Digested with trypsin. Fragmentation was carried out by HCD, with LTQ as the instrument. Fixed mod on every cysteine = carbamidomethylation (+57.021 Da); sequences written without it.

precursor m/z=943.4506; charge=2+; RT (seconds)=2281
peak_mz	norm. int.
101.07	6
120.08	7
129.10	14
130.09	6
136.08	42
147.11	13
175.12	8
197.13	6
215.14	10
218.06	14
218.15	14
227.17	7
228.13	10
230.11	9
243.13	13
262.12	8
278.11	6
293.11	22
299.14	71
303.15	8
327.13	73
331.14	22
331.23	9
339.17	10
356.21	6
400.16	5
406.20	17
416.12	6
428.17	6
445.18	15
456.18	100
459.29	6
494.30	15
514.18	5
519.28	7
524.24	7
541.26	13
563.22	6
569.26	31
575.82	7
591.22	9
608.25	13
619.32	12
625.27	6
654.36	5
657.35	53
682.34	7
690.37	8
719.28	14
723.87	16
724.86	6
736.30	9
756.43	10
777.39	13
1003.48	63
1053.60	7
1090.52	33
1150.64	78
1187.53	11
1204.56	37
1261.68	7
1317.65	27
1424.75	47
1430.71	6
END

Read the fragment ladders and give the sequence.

The precursor ion (m/z 943.4506, charge 2+) has a neutral mass of 1884.887 Da.

The y series is read from the C-terminus and starts from water plus a proton (19.018):
y1 147.11: +128.09 = K
y2 218.15: +71.04 = A
y3 331.23: +113.08 = L/I
y4 459.29: +128.06 = Q
y5 619.32: +160.03 = C(+57.02)
y6 690.37: +71.05 = A
y7 777.39: +87.02 = S
y9 1003.48: +226.09 = possibly E + P
y10 1090.52: +87.04 = S
y11 1204.56: +114.04 = N
y12 1317.65: +113.09 = L/I
Delta (MH+ - last y): 568.24 = a stretch of undetermined residues

The b-ion series, read from the N-terminus, with a start of 1.007 (one proton):
b2 327.13: +326.12 = a mass that would fit Y + Y
b3 456.18: +129.05 = E
b4 569.26: +113.08 = L/I
b5 682.34: +113.08 = L/I

Reading, N- to C-terminus: [gap 326.12]ELLNS[gap 226.09]SACQLAK (unresolved stretches are given as masses). I and L are not distinguished.

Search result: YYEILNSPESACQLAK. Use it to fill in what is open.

326.12 = YY (calculated 326.127)
226.09 = PE (calculated 226.095)
The whole peptide comes to 1884.893 Da, against 1884.887 measured.

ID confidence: 0.99
Annotation: 101.07 = imm(Q), 129.10 = y1-18, 130.09 = y1-17, 136.08 = imm(Y), 147.11 = y1, 215.14 = EI-28 internal, 218.15 = y2, 227.17 = IL internal, 228.13 = LN internal, 243.13 = EI internal, 293.11 = YE internal, 299.14 = a2, 327.13 = b2, 331.23 = y3, 356.21 = EIL internal, 406.20 = YEI internal, 456.18 = b3, 459.29 = y4, 519.28 = YEIL internal, 541.26 = a4, 569.26 = b4, 619.32 = y5, 682.34 = b5, 690.37 = y6, 777.39 = y7, 1003.48 = y9, 1090.52 = y10, 1187.53 = y11-17, 1204.56 = y11, 1317.65 = y12